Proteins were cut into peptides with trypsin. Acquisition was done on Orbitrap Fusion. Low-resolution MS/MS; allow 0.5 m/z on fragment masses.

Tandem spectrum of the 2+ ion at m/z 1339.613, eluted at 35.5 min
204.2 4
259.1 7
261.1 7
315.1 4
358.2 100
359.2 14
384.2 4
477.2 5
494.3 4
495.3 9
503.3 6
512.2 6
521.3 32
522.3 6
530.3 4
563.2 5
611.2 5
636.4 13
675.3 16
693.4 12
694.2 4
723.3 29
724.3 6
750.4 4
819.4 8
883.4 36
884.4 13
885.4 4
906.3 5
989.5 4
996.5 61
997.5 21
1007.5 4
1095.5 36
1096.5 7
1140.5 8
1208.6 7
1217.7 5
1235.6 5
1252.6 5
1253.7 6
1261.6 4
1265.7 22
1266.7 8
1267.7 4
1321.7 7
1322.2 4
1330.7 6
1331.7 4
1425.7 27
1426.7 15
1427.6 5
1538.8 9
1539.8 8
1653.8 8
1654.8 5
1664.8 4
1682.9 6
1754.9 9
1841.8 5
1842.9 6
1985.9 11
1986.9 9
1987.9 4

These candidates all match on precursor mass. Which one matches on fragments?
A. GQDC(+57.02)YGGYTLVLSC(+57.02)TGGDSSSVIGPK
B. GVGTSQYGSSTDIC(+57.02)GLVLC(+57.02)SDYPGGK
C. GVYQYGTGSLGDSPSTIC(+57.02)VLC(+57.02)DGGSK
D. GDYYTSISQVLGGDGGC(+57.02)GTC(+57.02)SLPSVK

GVGTSQYGSSTDIC(+57.02)GLVLC(+57.02)SDYPGGK, listed as B.

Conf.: confident
Fragment matches:
y2 204.2
y3 261.1
b4 315.1
y4 358.2
y4 isotope 359.2
b5-H2O 384.2
y5-H2O 503.3
b6-H2O 512.2
y5 521.3
y5 isotope 522.3
b6 530.3
y6 636.4
b7-H2O 675.3
b7 693.4
b7 isotope 694.2
y7 723.3
y7 isotope 724.3
b8 750.4
b9-H2O 819.4
y8 883.4
y8 isotope 884.4
b10-H2O 906.3
y9 996.5
b11-H2O 1007.5
y10 1095.5
y10 isotope 1096.5
b12 1140.5
y11 1208.6
b13-H2O 1235.6
y24-H2O^2+ 1252.6
b13 1253.7
y24^2+ 1261.6
y12 1265.7
y12 isotope 1266.7
parent-H2O^2+ 1330.7
y13 1425.7
y13 isotope 1426.7
y14 1538.8
y14 isotope 1539.8
y15 1653.8
b17-H2O 1664.8
b17 1682.9
y16 1754.9
y17 1841.8
y17 isotope 1842.9
y19 1985.9
y19 isotope 1986.9